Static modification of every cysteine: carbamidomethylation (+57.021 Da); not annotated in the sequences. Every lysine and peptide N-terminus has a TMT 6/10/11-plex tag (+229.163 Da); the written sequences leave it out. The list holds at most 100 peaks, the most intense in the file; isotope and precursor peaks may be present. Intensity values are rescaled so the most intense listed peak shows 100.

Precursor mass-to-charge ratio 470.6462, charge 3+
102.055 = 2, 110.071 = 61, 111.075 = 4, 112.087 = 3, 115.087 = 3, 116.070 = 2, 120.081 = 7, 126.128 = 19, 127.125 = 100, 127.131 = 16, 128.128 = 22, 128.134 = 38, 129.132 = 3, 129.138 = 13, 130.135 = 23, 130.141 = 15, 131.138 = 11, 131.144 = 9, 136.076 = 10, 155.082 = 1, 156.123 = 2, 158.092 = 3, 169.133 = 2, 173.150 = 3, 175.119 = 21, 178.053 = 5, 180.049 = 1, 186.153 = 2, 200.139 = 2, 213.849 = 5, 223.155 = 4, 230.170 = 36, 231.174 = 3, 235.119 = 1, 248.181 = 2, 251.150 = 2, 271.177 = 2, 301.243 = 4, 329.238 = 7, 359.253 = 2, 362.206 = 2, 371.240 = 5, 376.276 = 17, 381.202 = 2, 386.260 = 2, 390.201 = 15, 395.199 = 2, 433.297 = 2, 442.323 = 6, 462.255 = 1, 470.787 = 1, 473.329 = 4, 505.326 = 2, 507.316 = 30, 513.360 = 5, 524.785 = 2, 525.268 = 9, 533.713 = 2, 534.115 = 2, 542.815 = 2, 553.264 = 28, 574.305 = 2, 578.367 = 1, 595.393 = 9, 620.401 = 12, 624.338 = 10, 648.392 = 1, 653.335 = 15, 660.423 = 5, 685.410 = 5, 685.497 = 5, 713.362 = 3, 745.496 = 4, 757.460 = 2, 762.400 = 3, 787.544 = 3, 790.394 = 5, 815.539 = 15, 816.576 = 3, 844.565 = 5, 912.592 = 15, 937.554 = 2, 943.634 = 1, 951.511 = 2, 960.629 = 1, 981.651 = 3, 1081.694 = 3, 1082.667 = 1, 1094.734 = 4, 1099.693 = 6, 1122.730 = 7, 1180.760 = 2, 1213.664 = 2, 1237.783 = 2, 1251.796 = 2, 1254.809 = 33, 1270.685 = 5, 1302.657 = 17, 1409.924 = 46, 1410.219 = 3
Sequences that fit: {"VKEPPILR": "90%"}
Elemental formula: C60[13C]8H118N14[15N]2O15; Backbone bonds with an ion: 6 of 7; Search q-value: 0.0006; Precursor neutral mass: 1408.917 Da; Residues whose order the peaks leave open: K2-E3
Labelled peaks: 102.055 = imm. E | 112.087 = imm. R-NH3 | 126.128 = tag reporter | 127.125 = tag reporter | 127.131 = tag reporter | 128.128 = tag reporter | 128.134 = tag reporter | 129.132 = tag reporter | 129.138 = tag reporter | 130.135 = tag reporter | 130.141 = tag reporter | 131.138 = tag reporter | 131.144 = tag reporter | 158.092 = y1-NH3 | 175.119 = y1 | 230.170 = cleaved tag | 231.174 = cleaved tag iso1 | 271.177 = y2-NH3 | 301.243 = a1 | 329.238 = b1 | 505.326 = b5(2+) | 578.367 = y5-NH3 | 595.393 = y5 | 787.544 = a3 | 815.539 = b3 | 912.592 = b4 | 1081.694 = y7 | 1094.734 = a6 | 1122.730 = b6 | 1409.924 = precursor

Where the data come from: Source species: Homo sapiens. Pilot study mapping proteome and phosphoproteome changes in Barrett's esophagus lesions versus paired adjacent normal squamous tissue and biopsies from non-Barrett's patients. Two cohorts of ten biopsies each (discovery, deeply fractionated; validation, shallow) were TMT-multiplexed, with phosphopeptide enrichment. Conditions of this sample: material: esophageal biopsy; multiplexed: Barrett's esophagus, paired adjacent normal and non-Barrett's control biopsies. The protein sample was treated with trypsin for digestion. Recorded on Q Exactive HF-X. The peak lists were processed by MaxQuant, which moves fragments of known charge to their 1+ m/z.